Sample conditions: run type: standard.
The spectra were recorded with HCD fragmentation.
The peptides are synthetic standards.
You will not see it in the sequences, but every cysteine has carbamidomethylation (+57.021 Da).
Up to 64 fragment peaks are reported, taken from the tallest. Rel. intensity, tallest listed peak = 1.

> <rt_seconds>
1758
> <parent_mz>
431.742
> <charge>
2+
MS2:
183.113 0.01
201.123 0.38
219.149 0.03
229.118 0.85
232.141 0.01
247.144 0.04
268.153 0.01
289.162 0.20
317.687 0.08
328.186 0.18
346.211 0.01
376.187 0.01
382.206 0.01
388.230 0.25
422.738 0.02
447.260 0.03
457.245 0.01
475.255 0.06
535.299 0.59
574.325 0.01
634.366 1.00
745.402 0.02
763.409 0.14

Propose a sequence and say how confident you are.
VEVFVGGR [99%]

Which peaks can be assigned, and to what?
[(232.141, "y2"), (289.162, "y3"), (388.230, "y4"), (535.299, "y5"), (268.153, "y5++"), (634.366, "y6"), (317.687, "y6++"), (763.409, "y7"), (382.206, "y7++"), (229.118, "b2"), (328.186, "b3"), (475.255, "b4"), (574.325, "b5"), (745.402, "y7-H2O"), (457.245, "b4-H2O"), (201.123, "a2"), (447.260, "a4"), (422.738, "precursor-H2O++"), (219.149, "internal-VF-CO"), (247.144, "internal-VF"), (346.211, "internal-VFV"), (376.187, "internal-EVF")]